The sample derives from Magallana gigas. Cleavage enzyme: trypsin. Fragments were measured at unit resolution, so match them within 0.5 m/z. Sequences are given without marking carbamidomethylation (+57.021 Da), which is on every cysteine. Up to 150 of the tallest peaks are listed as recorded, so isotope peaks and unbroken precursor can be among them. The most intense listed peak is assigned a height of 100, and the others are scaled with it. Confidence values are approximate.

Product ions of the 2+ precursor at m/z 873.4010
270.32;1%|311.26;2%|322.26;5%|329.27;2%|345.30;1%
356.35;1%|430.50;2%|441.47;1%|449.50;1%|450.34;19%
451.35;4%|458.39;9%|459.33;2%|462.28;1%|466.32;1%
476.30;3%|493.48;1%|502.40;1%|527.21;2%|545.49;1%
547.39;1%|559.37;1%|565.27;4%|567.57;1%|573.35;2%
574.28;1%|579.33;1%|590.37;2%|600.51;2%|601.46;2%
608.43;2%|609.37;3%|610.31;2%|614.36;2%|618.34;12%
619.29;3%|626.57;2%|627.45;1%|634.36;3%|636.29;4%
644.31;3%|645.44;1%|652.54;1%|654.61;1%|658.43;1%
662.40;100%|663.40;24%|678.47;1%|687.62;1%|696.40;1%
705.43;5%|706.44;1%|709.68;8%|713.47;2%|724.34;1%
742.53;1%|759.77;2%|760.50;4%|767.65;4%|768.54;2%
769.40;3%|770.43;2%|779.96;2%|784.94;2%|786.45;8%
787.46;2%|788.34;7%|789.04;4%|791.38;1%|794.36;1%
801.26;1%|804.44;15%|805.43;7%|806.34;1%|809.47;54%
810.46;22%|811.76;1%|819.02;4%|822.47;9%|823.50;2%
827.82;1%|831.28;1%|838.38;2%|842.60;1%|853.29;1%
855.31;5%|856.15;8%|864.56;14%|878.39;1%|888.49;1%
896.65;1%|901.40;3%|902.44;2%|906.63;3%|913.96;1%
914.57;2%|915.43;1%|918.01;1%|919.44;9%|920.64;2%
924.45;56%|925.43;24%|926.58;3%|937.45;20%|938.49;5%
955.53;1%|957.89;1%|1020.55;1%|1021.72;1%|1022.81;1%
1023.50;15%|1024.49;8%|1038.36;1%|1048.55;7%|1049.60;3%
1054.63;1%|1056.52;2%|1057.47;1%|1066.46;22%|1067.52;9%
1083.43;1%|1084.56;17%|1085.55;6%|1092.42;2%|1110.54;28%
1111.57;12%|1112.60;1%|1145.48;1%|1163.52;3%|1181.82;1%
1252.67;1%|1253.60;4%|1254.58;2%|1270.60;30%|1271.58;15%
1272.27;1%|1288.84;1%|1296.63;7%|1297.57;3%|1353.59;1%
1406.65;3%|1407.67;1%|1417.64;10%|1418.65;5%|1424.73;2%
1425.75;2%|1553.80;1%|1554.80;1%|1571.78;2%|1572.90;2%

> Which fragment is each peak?
322.26 is y2 +FR, 450.34 is y4 +GA, 565.27 is y5 +D, 662.40 is y6 +P, 809.47 is y7 +F, 924.45 is y8 +D, 1023.50 is y9 +V, 1110.54 is y10 +S, 1270.60 is y11 +C, 1417.64 is y12 +F, 788.34 is y14^2+ +GT, 476.30 is b5, 636.29 is b6 +C, 822.47 is b8 +SV, 937.45 is b9 +D, 1084.56 is b10 +F, 1296.63 is b12 +PD, 1424.73 is b14 +GA, 1571.78 is b15 +F, 644.31 is y6-18, 1253.60 is y11-17, 311.26 is b4-18, 458.39 is b5-18, 618.34 is b6-18, 705.43 is b7-18, 804.44 is b8-18, 919.44 is b9-18, 1066.46 is b10-18, 1163.52 is b11-18, 1406.65 is b14-18, 1056.52 is a10, 864.56 is parent-18^2+, 451.35 is y4 iso1, 459.33 is b5-18 iso1, 645.44 is y6-18 iso1, 663.40 is y6 iso1, 706.44 is b7-18 iso1, 810.46 is y7 iso1, 823.50 is b8 iso1, 920.64 is b9-18 iso1, 925.43 is y8 iso1, 938.49 is b9 iso1, 1024.49 is y9 iso1, 1067.52 is b10-18 iso1, 1085.55 is b10 iso1, 1111.57 is y10 iso1, 1254.58 is y11-17 iso1, 1271.58 is y11 iso1, 1297.57 is b12 iso1, 1407.67 is b14-18 iso1, 1418.65 is y12 iso1, 1425.75 is b14 iso1, 1572.90 is b15 iso1

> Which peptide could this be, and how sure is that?
GLGTFCSVDFPDGAFR, high

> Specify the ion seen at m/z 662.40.
The peak at m/z 662.40 comes from y6, that is, the last 6 residues (PDGAFR), charge 1+.

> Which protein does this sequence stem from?
(S)-3-amino-2-methylpropionate transaminase (CGI_10025808, K1QXS3), residues 377 to 392 (not unique: other genes encoding it, 1).

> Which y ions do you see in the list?
y2, y4, y5, y6, y7, y8, y9, y10, y11, y12 and y14.

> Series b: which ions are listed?
b5, b6, b8, b9, b10, b12, b14 and b15.